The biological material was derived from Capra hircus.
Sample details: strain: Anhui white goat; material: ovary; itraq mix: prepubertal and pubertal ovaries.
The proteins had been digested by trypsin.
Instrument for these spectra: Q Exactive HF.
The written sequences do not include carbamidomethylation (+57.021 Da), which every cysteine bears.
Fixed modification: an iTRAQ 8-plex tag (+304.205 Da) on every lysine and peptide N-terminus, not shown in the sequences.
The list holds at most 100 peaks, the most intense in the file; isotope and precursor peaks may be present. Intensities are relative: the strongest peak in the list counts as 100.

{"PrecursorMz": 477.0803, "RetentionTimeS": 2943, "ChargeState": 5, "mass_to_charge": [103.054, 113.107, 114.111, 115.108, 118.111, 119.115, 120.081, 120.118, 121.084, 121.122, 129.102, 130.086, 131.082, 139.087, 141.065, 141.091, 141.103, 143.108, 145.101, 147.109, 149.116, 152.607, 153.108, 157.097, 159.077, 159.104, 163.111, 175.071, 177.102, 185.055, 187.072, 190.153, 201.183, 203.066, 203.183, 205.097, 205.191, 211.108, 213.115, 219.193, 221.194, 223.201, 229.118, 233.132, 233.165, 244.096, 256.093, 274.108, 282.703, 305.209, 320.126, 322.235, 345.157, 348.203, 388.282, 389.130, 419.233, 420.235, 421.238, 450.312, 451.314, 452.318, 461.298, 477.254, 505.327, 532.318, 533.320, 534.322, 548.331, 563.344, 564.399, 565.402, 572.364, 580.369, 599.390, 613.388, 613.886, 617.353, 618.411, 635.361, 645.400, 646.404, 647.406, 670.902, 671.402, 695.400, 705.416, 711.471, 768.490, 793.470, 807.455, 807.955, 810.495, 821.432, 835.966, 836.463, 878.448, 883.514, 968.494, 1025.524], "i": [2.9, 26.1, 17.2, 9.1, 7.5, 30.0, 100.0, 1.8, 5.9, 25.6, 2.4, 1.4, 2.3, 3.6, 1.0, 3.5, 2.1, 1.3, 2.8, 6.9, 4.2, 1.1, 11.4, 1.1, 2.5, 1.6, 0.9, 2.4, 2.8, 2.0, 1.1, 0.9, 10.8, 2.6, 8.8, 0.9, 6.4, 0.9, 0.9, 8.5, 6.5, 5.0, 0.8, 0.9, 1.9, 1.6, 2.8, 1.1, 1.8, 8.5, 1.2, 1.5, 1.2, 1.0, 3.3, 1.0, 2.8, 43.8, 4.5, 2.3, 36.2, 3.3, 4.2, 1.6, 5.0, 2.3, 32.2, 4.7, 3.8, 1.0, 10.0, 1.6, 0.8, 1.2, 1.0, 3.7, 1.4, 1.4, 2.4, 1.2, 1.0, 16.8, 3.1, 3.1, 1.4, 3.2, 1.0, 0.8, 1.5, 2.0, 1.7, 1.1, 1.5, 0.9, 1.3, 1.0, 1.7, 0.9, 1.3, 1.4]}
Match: DLLFKDSADGFLK
Match confidence: secure
Not ruled out: none
PTMs: only the fixed ones; Elemental formula: C89[13C]21H177N24[15N]3O30; Calculated monoisotopic mass: 2380.3770 Da; Explained intensity: 58%; Measured neutral mass: 2380.365 Da; Residues the ladder does not order: S7-A8
Fragment matches: y1 (451.314), y2 (564.399), y2++ (282.703), y3 (711.471), y4 (768.490), y5 (883.514), b1 (420.235), b2 (533.320), b3 (646.404), b4 (793.470), b5++ (613.388), b6++ (670.902), b9++ (807.455), b10++ (835.966), b7-H2O++ (705.416), a2 (505.327), a3 (618.411), internal SA-CO (131.082), internal SA-H2O (141.065), internal SA (159.077), internal DS-CO (175.071), internal GF-CO (177.102), internal DS-H2O (185.055), internal AD (187.072), internal DS (203.066), internal GF (205.097), internal DSAD (389.130), internal KD (548.331), internal FK (580.369), internal KDS-H2O (617.353), internal KDS (635.361), internal FKD (695.400), cleaved tag (305.209), reporter (113.107), reporter (114.111), reporter (115.108), reporter (118.111), reporter (119.115), reporter (120.118), reporter (121.122), b1 M+1 (421.238), y1 M+1 (452.318), b2 M+1 (534.322), y2 M+1 (565.402), b5++ M+1 (613.886), b3 M+1 (647.406), b6++ M+1 (671.402), b9++ M+1 (807.955), b10++ M+1 (836.463)